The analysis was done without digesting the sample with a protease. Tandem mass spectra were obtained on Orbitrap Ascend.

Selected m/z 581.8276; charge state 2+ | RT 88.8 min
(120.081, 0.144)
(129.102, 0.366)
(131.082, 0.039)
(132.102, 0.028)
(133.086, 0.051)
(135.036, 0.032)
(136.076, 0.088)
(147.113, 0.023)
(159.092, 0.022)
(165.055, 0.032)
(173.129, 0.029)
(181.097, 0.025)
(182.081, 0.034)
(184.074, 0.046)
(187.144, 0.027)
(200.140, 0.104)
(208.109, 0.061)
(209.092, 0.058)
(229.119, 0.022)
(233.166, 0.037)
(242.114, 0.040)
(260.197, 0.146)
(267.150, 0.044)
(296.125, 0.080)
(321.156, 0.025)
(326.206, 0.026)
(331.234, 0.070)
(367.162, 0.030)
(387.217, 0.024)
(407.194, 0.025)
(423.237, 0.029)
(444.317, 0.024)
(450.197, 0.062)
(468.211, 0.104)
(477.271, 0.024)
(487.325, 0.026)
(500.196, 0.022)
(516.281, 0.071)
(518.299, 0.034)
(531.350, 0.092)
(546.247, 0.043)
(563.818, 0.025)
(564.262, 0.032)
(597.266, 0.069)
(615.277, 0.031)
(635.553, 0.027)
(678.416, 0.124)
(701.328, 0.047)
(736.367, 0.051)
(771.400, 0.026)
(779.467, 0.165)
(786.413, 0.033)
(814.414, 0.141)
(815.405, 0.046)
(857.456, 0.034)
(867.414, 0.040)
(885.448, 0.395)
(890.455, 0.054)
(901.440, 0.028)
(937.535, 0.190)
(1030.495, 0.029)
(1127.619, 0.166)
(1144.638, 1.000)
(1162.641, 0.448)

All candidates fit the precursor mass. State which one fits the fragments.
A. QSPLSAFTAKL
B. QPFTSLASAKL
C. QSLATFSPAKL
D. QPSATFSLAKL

Answer: D
Matched b and y ion counts: 4 for A, 5 for B, 4 for C and 9 for D.

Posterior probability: 0.99
Peak identities: imm(F) = 120.081; y1 = 132.102; b2-H2O = 208.109; b2-NH3 = 209.092; y2 = 260.197; b3-NH3 = 296.125; y3 = 331.234; b4-NH3 = 367.162; int SATF = 407.194; y4 = 444.317; b5-NH3 = 468.211; b10++ = 516.281; y5 = 531.350; b6-NH3 = 615.277; y6 = 678.416; b7-H2O = 701.328; y7 = 779.467; b8-H2O = 814.414; b9-H2O = 885.448; y9 = 937.535; prec = 1162.641